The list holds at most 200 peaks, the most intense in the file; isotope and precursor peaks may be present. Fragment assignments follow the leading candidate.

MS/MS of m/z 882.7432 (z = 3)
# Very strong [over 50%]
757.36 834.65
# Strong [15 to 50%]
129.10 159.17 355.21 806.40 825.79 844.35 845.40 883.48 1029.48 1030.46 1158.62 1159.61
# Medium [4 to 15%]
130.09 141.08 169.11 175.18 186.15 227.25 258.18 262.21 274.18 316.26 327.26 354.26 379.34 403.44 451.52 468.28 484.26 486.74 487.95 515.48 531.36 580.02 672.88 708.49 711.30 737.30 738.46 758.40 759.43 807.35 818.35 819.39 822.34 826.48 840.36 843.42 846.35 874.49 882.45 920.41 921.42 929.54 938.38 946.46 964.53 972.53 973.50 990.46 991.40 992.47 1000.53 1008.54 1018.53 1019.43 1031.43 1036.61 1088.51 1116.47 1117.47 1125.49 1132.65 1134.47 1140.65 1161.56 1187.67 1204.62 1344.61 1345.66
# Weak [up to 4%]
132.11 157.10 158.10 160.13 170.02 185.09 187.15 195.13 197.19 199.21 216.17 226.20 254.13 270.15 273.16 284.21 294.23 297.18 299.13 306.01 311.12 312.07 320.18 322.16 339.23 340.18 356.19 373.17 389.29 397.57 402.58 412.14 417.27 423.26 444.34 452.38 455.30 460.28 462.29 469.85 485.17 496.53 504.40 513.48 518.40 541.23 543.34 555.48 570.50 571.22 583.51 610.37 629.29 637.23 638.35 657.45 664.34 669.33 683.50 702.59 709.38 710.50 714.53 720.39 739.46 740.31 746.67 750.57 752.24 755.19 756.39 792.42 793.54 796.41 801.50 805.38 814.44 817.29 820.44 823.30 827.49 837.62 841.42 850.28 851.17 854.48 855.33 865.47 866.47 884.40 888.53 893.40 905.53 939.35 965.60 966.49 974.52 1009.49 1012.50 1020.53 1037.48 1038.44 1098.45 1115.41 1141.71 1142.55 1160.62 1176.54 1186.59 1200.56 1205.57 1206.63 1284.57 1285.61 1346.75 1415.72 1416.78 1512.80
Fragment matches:
mz,ion
757.36,y(6)
844.35,y(7)
159.17,W immonium
1029.48,y(9)
1158.62,y(10)
1030.46,y(9) M+1
1159.61,y(10) M+1
845.40,y(7) M+1
806.40,y(14)++ or y(21)+++
758.40,y(6) M+1
920.41,b(8)-H2O
274.18,y(2)
175.18,y(1)
531.36,y(4)
826.48,y(7)-H2O
1036.61,b(10)-H3PO4
972.53,y(8)
1344.61,y(11)
1134.47,b(10)
938.38,b(8)
711.30,b(7)-H3PO4
973.50,y(8) M+1
1416.78,y(12) M+1
1415.72,y(12)
827.49,y(7)-H2O M+1
752.24,b(6)
1037.48,b(10)-H3PO4 M+1
939.35,b(8) M+1
1512.80,y(13)
First choice: ETS[Phospho]PTRGEPVPAWEGKSPEQEVR (very likely); else ETSPT[Phospho]RGEPVPAWEGKSPEQEVR (long shot)
The doubt is over which residue is modified.
Backbone bonds with an ion: 13 of 22 | Source protein: Microtubule-associated protein 1A (Map1a, Q9QYR6) | Residues: 1632-1654 | Measured neutral mass: 2645.208 Da | Stretches of unproven order: E1-R6, G7-E8, P9-V10, P18-E19, Q20-E21

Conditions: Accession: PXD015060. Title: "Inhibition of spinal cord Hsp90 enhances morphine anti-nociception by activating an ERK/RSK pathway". The sample material stems from Mus musculus. The sample: material: spinal cord lysate; extract: SDS-PAGE gel slice, in-gel trypsin digest. Source instrument: Orbitrap Fusion Lumos. Low-resolution MS/MS; allow 0.5 m/z on fragment masses.